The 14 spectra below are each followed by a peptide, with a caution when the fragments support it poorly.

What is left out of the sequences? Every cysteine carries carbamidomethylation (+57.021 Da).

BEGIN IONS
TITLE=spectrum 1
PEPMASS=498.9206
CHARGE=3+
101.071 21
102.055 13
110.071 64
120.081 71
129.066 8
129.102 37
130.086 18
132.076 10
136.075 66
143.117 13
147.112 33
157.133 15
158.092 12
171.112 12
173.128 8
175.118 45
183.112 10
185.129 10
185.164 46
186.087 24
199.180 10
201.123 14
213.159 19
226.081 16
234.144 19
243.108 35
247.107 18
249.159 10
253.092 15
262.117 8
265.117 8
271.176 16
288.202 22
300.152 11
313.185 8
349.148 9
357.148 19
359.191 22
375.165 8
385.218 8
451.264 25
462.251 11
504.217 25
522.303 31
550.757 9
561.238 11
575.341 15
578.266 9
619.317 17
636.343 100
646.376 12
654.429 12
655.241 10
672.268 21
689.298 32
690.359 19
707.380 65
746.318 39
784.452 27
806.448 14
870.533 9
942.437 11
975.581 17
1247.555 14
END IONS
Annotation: 175.118 y_1, 288.202 y_2, 451.264 y_3, 522.303 y_4, 636.343 y_5, 707.380 y_6, 806.448 y_7, 243.108 b_2, 357.148 b_3, 504.217 b_4, 561.238 b_5, 689.298 b_6, 158.092 y_1-NH3, 271.176 y_2-NH3, 619.317 y_5-NH3, 690.359 y_6-NH3, 226.081 b_2-NH3, 672.268 b_6-NH3, 143.117 internal VA-CO, 171.112 internal VA, 186.087 internal GQ, 262.117 internal NF, 349.148 internal NAY, 101.071 imm Q, 120.081 imm F, 136.075 imm Y
Proposed peptide: NQNFGQVANAYIR (99%)
Order not shown by the fragments: N1-Q2

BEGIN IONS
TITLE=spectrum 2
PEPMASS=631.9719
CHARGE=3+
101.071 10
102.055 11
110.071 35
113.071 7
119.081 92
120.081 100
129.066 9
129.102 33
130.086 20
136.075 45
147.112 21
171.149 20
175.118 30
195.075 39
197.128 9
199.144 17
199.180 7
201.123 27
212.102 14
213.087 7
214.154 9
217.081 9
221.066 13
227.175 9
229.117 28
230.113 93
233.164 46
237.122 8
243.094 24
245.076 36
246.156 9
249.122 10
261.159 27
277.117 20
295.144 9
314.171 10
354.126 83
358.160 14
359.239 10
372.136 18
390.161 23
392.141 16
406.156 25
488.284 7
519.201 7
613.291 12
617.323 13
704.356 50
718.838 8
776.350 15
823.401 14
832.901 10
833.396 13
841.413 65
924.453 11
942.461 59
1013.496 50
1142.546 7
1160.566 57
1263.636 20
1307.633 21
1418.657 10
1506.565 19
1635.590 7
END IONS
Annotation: 175.118 y_1, 246.156 y_2, 359.239 y_3, 488.284 y_4, 617.323 y_5, 704.356 y_6, 841.413 y_7, 942.461 y_8, 1013.496 y_9, 1160.566 y_10, 1307.633 y_11, 718.838 y_12^2+, 776.350 y_13^2+, 832.901 y_14^2+, 230.113 b_2, 823.401 y_7-H2O, 924.453 y_8-H2O, 1142.546 y_10-H2O, 1418.657 y_12-H2O, 212.102 b_2-H2O, 213.087 b_2-NH3, 201.123 internal LD-CO, 217.081 internal SE, 229.117 internal LD, 245.076 internal DE, 249.122 internal EF-CO, 277.117 internal EF, 295.144 internal FF, 314.171 internal EIA, 358.160 internal LDE, 392.141 internal DEF, 101.071 imm Q, 102.055 imm E, 110.071 imm H, 120.081 imm F, 833.396 y_14^2+ isotope
Proposed peptide: TQLDEFFATHSEEIAR (99%)
Order not shown by the fragments: T1-Q2

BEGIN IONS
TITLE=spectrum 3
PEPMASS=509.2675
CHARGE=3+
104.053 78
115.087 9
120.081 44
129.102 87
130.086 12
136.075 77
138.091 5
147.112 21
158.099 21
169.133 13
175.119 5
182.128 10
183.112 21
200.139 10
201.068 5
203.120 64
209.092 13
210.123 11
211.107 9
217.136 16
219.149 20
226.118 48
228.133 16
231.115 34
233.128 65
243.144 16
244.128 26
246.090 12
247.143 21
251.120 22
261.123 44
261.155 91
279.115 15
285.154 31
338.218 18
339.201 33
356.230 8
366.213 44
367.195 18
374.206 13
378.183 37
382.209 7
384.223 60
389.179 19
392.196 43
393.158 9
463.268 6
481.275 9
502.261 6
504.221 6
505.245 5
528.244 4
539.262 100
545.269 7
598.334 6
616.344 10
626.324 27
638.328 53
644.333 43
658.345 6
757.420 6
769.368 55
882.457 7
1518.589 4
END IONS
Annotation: 147.112 y_1, 261.155 y_2, 392.196 y_3, 539.262 y_4, 638.328 y_5, 769.368 y_6, 882.457 y_7, 228.133 b_2, 285.154 b_3, 384.223 b_4, 481.275 b_5, 644.333 b_6, 757.420 b_7, 129.102 y_1-H2O, 130.086 y_1-NH3, 243.144 y_2-H2O, 244.128 y_2-NH3, 210.123 b_2-H2O, 211.107 b_2-NH3, 366.213 b_4-H2O, 367.195 b_4-NH3, 463.268 b_5-H2O, 626.324 b_6-H2O, 200.139 a_2, 356.230 a_4, 616.344 a_6, 203.120 internal MV-CO, 219.149 internal VF-CO, 231.115 internal MV, 233.128 internal PY-CO, 246.090 internal MN, 247.143 internal VF, 251.120 internal FM-CO, 261.123 internal PY, 279.115 internal FM, 374.206 internal PYI, 378.183 internal MVF, 393.158 internal FMN, 505.245 internal PYIM, 104.053 imm M, 120.081 imm F, 136.075 imm Y
Proposed peptide: QVGVPYIMVFMNK (99%)
Order not shown by the fragments: Q1-V2

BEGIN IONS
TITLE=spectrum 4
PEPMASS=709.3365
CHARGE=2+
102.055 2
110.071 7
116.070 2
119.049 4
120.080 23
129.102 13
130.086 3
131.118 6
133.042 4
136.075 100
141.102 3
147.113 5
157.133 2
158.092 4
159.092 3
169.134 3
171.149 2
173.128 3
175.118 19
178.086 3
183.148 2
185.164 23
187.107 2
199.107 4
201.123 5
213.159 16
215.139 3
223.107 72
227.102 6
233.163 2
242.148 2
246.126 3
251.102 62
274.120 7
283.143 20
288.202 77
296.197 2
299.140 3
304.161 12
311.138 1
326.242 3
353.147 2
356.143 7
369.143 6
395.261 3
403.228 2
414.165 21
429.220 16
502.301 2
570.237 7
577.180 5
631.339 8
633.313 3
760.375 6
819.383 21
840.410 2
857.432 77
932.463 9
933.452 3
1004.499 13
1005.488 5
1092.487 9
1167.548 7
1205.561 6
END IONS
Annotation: 175.118 y_1, 288.202 y_2, 403.228 y_3, 502.301 y_4, 631.339 y_5, 760.375 y_6, 857.432 y_7, 429.220 y_7^2+, 1004.499 y_8, 251.102 b_2, 414.165 b_3, 158.092 y_1-NH3, 840.410 y_7-NH3, 223.107 a_2, 199.107 internal PE-CO, 227.102 internal PE, 283.143 internal YF-CO, 311.138 internal YF, 356.143 internal PEE, 570.237 internal PEEVD, 102.055 imm E, 120.080 imm F, 136.075 imm Y
Proposed peptide: SYYFPEEVDIR (99%)
Order not shown by the fragments: S1-Y2

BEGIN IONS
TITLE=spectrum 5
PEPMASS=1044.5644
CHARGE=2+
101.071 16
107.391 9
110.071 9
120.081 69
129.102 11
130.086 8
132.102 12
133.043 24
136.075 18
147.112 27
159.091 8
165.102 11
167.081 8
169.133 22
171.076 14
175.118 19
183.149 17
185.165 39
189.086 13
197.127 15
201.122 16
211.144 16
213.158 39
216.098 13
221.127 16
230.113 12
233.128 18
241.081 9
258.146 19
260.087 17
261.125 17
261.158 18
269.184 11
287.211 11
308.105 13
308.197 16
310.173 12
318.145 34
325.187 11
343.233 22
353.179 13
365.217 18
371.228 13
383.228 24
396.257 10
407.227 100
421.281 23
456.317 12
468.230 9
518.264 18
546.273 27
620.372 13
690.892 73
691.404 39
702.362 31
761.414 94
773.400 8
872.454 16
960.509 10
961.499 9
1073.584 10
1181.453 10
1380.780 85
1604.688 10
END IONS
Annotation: 147.112 y_1, 310.173 y_2, 407.227 y_3, 761.414 y_7, 960.509 y_9, 1073.584 y_10, 1380.780 y_13, 690.892 y_13^2+, 213.158 b_2, 129.102 y_1-H2O, 130.086 y_1-NH3, 872.454 y_8-NH3, 383.228 b_4-H2O, 185.165 a_2, 171.076 internal ST-H2O, 183.149 internal PL-CO, 189.086 internal ST, 201.122 internal SL, 211.144 internal PL, 258.146 internal GSL, 308.105 internal FC, 308.197 internal PPL, 421.281 internal PPLL, 620.372 internal PPLLAQ, 101.071 imm Q, 120.081 imm F, 133.043 imm C(cam), 136.075 imm Y
Proposed peptide: LVSTFCPPLLAQPGSLPYK (90%)
Order not shown by the fragments: L1-V2, S3-C6, P7-L9, A11-Q12, P13-L16

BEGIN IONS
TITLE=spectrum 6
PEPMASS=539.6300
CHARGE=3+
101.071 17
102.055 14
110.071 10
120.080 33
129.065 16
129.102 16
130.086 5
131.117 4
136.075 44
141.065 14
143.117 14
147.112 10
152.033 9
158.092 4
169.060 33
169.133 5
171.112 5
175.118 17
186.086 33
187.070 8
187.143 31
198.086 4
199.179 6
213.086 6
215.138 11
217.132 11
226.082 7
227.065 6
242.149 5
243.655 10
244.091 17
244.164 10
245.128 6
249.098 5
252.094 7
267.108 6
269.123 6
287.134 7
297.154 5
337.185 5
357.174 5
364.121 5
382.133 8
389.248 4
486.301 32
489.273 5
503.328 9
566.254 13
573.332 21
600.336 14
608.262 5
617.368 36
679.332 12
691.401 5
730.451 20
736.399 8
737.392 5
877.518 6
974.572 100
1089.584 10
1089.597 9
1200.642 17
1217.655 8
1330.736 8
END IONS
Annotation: 147.112 y_1, 503.328 y_4, 617.368 y_5, 730.451 y_6, 877.518 y_7, 974.572 y_8, 1089.597 y_9, 1217.655 y_10, 1330.736 y_11, 186.086 b_2, 287.134 b_3, 129.102 y_1-H2O, 130.086 y_1-NH3, 486.301 y_4-NH3, 243.655 y_4-NH3^2+, 169.060 b_2-NH3, 269.123 b_3-H2O, 158.092 a_2, 187.143 internal TL-CO, 213.086 internal DP, 215.138 internal TL, 217.132 internal PF-CO, 242.149 internal LQ, 244.091 internal QD, 245.128 internal PF, 357.174 internal LQD, 101.071 imm Q, 120.080 imm F
Proposed peptide: GQTLQDPFLNSLRK (99%)
Order not shown by the fragments: G1-Q2, S11-R13

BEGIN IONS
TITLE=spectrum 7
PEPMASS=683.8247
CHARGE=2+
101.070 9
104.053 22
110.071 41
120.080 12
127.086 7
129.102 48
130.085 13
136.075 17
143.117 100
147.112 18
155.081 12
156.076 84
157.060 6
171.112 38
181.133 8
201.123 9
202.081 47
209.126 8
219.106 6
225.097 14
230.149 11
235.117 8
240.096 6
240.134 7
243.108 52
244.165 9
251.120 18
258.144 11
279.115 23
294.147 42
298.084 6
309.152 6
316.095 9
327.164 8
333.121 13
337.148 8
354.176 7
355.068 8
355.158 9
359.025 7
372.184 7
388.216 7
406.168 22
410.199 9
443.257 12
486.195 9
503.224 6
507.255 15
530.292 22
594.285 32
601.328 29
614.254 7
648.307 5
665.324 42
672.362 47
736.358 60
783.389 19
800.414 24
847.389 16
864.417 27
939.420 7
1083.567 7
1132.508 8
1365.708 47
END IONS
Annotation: 147.112 y_1, 294.147 y_2, 507.255 y_5, 594.285 y_6, 665.324 y_7, 736.358 y_8, 864.417 y_9, 171.112 b_2, 258.144 b_3, 372.184 b_4, 503.224 b_5, 129.102 y_1-H2O, 130.085 y_1-NH3, 443.257 y_5-CH4SO, 530.292 y_6-CH4SO, 601.328 y_7-CH4SO, 672.362 y_8-CH4SO, 800.414 y_9-CH4SO, 847.389 y_9-NH3, 240.134 b_3-H2O, 354.176 b_4-H2O, 355.158 b_4-NH3, 486.195 b_5-NH3, 614.254 b_6-NH3, 143.117 a_2, 230.149 a_3, 202.081 internal SGG, 333.121 internal SNM, 101.070 imm Q, 104.053 imm M
Proposed peptide: GISNMQAASGGVM[Oxidation]K (99%)
Order not shown by the fragments: G1-I2, G10-V12

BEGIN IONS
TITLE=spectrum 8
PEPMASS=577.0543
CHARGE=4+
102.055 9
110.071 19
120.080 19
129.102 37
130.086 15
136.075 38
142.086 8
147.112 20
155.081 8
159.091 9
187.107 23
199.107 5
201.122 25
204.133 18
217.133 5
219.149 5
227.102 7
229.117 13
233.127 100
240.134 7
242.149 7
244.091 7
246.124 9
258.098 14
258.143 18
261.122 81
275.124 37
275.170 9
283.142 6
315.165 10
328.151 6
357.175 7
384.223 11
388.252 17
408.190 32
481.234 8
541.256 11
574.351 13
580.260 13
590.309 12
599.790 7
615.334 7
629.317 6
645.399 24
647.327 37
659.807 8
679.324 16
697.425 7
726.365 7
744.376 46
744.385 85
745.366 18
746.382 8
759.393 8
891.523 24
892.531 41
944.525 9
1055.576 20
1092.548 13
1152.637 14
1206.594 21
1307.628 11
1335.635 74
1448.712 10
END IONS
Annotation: 147.112 y_1, 275.124 b_2, 580.260 b_5, 679.324 b_6, 129.102 y_1-H2O, 130.086 y_1-NH3, 328.151 b_3-H2O, 102.055 imm E, 110.071 imm H, 136.075 imm Y
Proposed peptide: HHAAYVNKLNELLPGSGLEDK (60%) / other (40%)

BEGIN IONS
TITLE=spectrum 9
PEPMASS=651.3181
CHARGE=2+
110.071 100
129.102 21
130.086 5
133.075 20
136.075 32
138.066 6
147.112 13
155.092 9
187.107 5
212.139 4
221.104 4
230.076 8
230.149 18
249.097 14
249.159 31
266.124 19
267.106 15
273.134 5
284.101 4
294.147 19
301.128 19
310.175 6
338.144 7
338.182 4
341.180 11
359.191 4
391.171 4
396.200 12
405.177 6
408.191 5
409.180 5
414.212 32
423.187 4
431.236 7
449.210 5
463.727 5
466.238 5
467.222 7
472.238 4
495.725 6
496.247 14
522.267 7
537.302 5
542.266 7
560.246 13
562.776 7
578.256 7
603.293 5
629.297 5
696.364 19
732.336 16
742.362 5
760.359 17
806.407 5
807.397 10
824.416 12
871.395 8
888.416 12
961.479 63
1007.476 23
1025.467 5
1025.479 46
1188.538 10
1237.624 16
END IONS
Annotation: 147.112 y_1, 294.147 y_2, 423.187 y_3, 560.246 y_4, 760.359 y_6, 888.416 y_7, 1025.479 y_8, 1188.538 y_9, 414.212 b_3, 542.266 b_4, 629.297 b_5, 578.256 b_9^2+, 129.102 y_1-H2O, 130.086 y_1-NH3, 230.149 y_2-CH4SO, 359.191 y_3-CH4SO, 405.177 y_3-H2O, 496.247 y_4-CH4SO, 696.364 y_6-CH4SO, 742.362 y_6-H2O, 824.416 y_7-CH4SO, 871.395 y_7-NH3, 961.479 y_8-CH4SO, 1007.476 y_8-H2O, 396.200 b_3-H2O, 249.159 a_2, 249.097 internal HE-H2O, 266.124 internal HQ, 267.106 internal HE, 273.134 internal YH-CO, 301.128 internal YH, 338.182 internal SIH, 466.238 internal HQSI, 467.222 internal SIHE, 110.071 imm H, 136.075 imm Y
Proposed peptide: LYHQSIHEM[Oxidation]K (99%)
Order not shown by the fragments: none

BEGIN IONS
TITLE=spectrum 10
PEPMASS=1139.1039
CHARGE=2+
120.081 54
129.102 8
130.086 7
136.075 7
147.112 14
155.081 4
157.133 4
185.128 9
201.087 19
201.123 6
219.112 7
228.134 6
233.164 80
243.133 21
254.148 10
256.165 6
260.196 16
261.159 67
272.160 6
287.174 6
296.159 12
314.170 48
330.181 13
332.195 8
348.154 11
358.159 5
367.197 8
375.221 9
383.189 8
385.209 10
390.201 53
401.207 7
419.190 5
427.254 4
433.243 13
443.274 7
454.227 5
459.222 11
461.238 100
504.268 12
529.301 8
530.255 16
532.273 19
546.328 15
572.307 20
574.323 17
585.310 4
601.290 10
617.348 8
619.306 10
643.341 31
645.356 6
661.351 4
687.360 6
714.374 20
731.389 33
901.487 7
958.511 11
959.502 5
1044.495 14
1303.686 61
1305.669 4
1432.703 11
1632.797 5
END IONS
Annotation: 147.112 y_1, 260.196 y_2, 375.221 y_3, 504.268 y_4, 617.348 y_5, 731.389 y_6, 901.487 y_8, 958.511 y_9, 1303.686 y_12, 261.159 b_2, 390.201 b_3, 461.238 b_4, 574.323 b_5, 645.356 b_6, 129.102 y_1-H2O, 130.086 y_1-NH3, 643.341 y_12-H2O^2+, 714.374 b_7-H2O, 233.164 a_2, 433.243 a_4, 546.328 a_5, 157.133 internal AI-CO, 185.128 internal AI, 201.087 internal EA, 201.123 internal SL, 228.134 internal IN, 243.133 internal IE, 254.148 internal IAS-H2O, 256.165 internal AIA, 272.160 internal IAS, 296.159 internal IEA-H2O, 314.170 internal IEA, 358.159 internal LED, 385.209 internal EAIA, 427.254 internal IEAI, 120.081 imm F
Proposed peptide: FIEAIASLEPTFGGINLEDIK (99%)
Order not shown by the fragments: F1-I2, S7-E9, P10-F12, G14-I15

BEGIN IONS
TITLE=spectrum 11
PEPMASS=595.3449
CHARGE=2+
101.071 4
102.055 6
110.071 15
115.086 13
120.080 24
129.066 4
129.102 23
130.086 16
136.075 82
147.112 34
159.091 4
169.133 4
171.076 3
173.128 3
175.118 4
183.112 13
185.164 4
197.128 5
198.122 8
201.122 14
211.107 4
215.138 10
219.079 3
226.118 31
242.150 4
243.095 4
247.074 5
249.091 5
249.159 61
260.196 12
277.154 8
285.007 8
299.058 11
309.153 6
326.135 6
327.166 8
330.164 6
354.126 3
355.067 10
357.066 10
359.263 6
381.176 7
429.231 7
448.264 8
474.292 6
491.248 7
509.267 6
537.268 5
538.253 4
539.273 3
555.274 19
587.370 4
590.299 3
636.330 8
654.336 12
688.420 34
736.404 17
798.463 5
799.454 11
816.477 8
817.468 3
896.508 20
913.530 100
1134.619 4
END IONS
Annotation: 147.112 y_1, 260.196 y_2, 359.263 y_3, 474.292 y_4, 587.370 y_5, 688.420 y_6, 816.477 y_7, 913.530 y_8, 277.154 b_2, 129.102 y_1-H2O, 130.086 y_1-NH3, 798.463 y_7-H2O, 799.454 y_7-NH3, 896.508 y_8-NH3, 448.264 y_8-H2O^2+, 249.159 a_2, 197.128 internal TL-H2O, 198.122 internal PQ-CO, 215.138 internal TL, 226.118 internal PQ, 309.153 internal PQT-H2O, 327.166 internal PQT, 330.164 internal TLD, 429.231 internal TLDV, 555.274 internal PQTLD, 101.071 imm Q, 136.075 imm Y
Proposed peptide: IYPQTLDVIK (99%)
Order not shown by the fragments: I1-Y2

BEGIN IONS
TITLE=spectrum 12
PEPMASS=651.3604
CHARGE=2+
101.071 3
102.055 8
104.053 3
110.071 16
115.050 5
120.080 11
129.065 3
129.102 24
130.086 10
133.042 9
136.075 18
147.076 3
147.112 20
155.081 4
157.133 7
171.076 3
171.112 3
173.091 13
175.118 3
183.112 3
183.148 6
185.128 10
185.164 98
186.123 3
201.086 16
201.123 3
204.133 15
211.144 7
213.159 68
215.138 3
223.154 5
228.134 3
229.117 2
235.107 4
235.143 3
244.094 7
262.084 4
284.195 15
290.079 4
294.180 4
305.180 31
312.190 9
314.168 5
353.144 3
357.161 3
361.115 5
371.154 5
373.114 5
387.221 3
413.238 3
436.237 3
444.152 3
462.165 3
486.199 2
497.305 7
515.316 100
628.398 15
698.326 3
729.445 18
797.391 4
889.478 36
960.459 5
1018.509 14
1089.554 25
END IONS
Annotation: 147.112 y_1, 204.133 y_2, 305.180 y_3, 515.316 y_5, 628.398 y_6, 729.445 y_7, 889.478 y_8, 1018.509 y_9, 1089.554 y_10, 213.159 b_2, 284.195 b_3, 413.238 b_4, 129.102 y_1-H2O, 130.086 y_1-NH3, 186.123 y_2-H2O, 497.305 y_5-H2O, 436.237 y_8-H2O^2+, 185.164 a_2, 157.133 internal LA-CO, 173.091 internal AE-CO, 183.148 internal LP-CO, 185.128 internal LA, 201.086 internal AE, 211.144 internal LP, 215.138 internal TL, 262.084 internal CT, 290.079 internal EC, 294.180 internal TLP-H2O, 312.190 internal TLP, 314.168 internal LAE, 361.115 internal AEC, 462.165 internal AECT, 102.055 imm E, 133.042 imm C(cam)
Proposed peptide: VLAECTLPLTGK (99%)
Order not shown by the fragments: V1-L2, P8-L9

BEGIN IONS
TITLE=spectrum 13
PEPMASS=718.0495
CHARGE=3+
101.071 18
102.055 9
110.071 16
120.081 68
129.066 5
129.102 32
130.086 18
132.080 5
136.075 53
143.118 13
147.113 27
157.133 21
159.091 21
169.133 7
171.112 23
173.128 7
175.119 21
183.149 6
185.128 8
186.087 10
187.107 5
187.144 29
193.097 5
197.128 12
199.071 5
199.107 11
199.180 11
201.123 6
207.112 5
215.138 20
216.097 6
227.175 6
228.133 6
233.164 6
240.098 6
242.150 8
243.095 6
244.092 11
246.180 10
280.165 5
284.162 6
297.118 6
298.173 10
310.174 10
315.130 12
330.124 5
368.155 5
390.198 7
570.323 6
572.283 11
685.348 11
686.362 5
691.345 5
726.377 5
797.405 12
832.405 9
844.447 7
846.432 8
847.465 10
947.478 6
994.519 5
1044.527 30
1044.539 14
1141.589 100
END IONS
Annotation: 147.113 y_1, 310.174 y_2, 570.323 y_4, 846.432 y_6, 947.478 y_7, 1044.539 y_8, 1141.589 y_9, 171.112 b_2, 726.377 b_7, 797.405 b_8, 129.102 y_1-H2O, 130.086 y_1-NH3, 994.519 b_10-NH3, 143.118 a_2, 157.133 internal AL-CO, 185.128 internal AL, 186.087 internal GQ, 187.144 internal LT-CO, 197.128 internal LT-H2O, 199.107 internal TP, 215.138 internal LT, 242.150 internal LQ, 297.118 internal QEG-H2O, 315.130 internal QEG, 390.198 internal FEL, 685.348 internal PPTFEL, 101.071 imm Q, 102.055 imm E, 120.081 imm F, 136.075 imm Y
Proposed peptide: LGLQEGQALTPPTFELFYK (99%)
Order not shown by the fragments: L1-G2, L3-Q7, L9-T10, F14-E15, L16-F17

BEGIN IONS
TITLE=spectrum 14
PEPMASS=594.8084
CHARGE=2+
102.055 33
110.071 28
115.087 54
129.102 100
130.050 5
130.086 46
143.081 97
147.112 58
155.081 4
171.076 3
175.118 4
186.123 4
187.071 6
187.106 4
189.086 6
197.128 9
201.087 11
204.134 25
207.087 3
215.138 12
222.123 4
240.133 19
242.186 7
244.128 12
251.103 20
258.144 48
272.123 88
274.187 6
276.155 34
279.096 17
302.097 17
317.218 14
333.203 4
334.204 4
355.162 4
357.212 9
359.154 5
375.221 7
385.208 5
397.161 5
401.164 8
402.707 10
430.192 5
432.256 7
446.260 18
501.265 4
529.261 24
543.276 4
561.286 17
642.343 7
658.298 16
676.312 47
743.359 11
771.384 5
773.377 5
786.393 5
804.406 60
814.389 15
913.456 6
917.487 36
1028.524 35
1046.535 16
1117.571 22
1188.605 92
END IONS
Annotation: 147.112 y_1, 276.155 y_2, 375.221 y_3, 446.260 y_4, 561.286 y_5, 676.312 y_6, 804.406 y_7, 402.707 y_7^2+, 917.487 y_8, 1046.535 y_9, 1117.571 y_10, 143.081 b_2, 272.123 b_3, 385.208 b_4, 743.359 b_7, 814.389 b_8, 913.456 b_9, 129.102 y_1-H2O, 130.086 y_1-NH3, 258.144 y_2-H2O, 357.212 y_3-H2O, 543.276 y_5-H2O, 658.298 y_6-H2O, 786.393 y_7-H2O, 1028.524 y_9-H2O, 115.087 a_2, 244.128 a_3, 1188.605 precursor, 187.071 internal DA, 201.087 internal AE, 242.186 internal IK, 302.097 internal DDA, 359.154 internal KDD, 401.164 internal DDAV, 430.192 internal KDDA, 102.055 imm E
Proposed peptide: AAEIKDDAVEK (99%)
Order not shown by the fragments: none

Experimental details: The proteins underwent trypsin digestion. The instrument in this experiment was Q Exactive. Where isotope peaks gave a fragment's charge, it was converted to its singly charged m/z.